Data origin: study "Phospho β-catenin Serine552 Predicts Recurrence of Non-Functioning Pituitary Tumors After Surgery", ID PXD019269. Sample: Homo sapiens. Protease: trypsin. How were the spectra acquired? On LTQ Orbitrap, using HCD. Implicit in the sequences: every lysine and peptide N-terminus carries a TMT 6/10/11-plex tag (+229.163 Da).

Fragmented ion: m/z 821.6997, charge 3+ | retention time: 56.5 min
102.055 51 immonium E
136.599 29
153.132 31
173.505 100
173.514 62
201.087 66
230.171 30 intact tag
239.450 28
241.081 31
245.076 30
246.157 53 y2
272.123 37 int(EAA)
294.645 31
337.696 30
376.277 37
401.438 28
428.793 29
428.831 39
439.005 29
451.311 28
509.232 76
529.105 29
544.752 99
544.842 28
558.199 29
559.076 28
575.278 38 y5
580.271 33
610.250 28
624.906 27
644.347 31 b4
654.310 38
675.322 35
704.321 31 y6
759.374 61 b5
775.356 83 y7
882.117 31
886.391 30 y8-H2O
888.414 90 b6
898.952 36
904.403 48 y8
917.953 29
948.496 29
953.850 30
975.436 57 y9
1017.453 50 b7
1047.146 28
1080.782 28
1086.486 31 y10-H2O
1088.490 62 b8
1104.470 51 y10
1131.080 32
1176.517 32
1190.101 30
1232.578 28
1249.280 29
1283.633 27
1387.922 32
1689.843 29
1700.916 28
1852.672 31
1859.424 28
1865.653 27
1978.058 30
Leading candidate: VGEEDEEAAEAEAEAEEAERA (99%)
Theoretical neutral mass: 2462.0772 Da
Precursor mass error: +0.0 ppm
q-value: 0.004
Protein match: Neurosecretory protein VGF (VGF, O15240)
Measured neutral mass: 2462.077 Da